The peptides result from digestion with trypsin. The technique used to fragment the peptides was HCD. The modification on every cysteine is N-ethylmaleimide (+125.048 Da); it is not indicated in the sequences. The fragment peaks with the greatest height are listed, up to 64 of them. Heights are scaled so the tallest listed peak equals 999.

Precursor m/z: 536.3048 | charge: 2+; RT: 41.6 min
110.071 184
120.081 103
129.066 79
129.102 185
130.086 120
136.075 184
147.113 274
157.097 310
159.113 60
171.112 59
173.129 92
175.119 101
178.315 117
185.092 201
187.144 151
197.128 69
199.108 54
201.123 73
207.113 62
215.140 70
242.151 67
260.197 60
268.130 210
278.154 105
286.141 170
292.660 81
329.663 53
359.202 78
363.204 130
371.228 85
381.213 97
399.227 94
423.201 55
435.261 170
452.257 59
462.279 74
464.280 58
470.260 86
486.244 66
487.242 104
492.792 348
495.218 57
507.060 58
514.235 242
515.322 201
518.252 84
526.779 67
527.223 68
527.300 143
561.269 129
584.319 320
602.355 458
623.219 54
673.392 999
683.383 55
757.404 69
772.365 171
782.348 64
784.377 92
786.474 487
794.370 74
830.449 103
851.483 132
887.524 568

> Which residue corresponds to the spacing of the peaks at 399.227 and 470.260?
The spacing comes out at 71.033. That corresponds to alanine (A), residue mass 71.037.

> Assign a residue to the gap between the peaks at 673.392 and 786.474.
The spacing comes out at 113.082. That corresponds to leucine or isoleucine (L/I), residue mass 113.084.

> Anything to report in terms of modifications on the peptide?
No modification to report.

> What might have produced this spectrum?
- SPTLASPSALK | 99%

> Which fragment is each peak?
147.113 is y1; 260.197 is y2; 515.322 is y5; 602.355 is y6; 673.392 is y7; 786.474 is y8; 887.524 is y9; 492.792 is y10 2+; 185.092 is b2; 286.141 is b3; 399.227 is b4; 470.260 is b5; 129.102 is y1-H2O; 130.086 is y1-NH3; 435.261 is y9-H2O 2+; 268.130 is b3-H2O; 381.213 is b4-H2O; 452.257 is b5-H2O; 157.097 is a2; 371.228 is a4; 527.300 is parent-H2O 2+; 171.112 is internal-PT-CO; 187.144 is internal-TL-CO; 197.128 is internal-TL-H2O; 199.108 is internal-PT; 215.140 is internal-TL

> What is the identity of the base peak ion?
The ion at m/z 673.392 is y7, corresponding to the last 7 residues (ASPSALK), charge 1+.